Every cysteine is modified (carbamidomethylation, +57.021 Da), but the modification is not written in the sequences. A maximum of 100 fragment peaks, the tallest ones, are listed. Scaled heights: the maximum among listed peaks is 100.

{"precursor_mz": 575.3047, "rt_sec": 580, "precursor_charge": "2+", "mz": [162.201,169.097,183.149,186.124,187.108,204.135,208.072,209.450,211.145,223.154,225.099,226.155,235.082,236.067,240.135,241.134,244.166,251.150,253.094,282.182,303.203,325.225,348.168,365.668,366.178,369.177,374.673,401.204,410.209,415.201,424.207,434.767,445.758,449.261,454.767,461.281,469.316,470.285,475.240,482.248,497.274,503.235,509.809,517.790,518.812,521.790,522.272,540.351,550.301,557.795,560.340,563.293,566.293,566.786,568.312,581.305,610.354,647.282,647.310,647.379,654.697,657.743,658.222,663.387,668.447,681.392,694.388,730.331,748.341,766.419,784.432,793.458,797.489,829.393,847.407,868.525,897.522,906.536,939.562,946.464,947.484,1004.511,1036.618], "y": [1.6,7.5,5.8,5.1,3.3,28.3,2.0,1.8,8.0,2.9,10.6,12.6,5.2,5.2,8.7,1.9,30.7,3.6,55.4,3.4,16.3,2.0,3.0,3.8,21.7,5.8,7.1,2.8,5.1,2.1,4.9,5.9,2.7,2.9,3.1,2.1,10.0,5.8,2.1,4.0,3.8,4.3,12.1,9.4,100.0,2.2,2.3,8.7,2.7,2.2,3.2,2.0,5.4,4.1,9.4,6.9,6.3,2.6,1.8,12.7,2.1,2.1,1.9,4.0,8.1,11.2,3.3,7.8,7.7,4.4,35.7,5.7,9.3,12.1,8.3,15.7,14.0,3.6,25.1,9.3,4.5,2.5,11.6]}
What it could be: {"DHIHSGTVVGK": "99%"}
Intensity explained: 41% | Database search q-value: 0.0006 | Measured neutral mass: 1148.595 Da | Stretches of unproven order: G6-T7, G10-K11
Ion assignments: 204.135 [y2]; 303.203 [y3]; 560.340 [y6]; 647.379 [y7]; 784.432 [y8]; 897.522 [y9]; 449.261 [y9^2]; 517.790 [y10^2]; 253.094 [b2]; 366.178 [b3]; 503.235 [b4]; 748.341 [b7]; 374.673 [b7^2]; 847.407 [b8]; 424.207 [b8^2]; 186.124 [y2-H2O]; 187.108 [y2-NH3]; 766.419 [y8-H2O]; 235.082 [b2-H2O]; 348.168 [b3-H2O]; 730.331 [b7-H2O]; 365.668 [b7-H2O^2]; 829.393 [b8-H2O]; 415.201 [b8-H2O^2]; 225.099 [a2]; 475.240 [a4]; 566.786 [p-NH3^2]; 223.154 [int. HI-CO]; 251.150 [int. HI]

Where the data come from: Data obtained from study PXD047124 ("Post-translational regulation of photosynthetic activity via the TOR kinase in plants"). The specimen is from Nicotiana benthamiana. The sample: material: leaf; treatment: vehicle (DMSO). Peptides were generated by digestion with trypsin. Instrument = Q Exactive; fragmentation = HCD.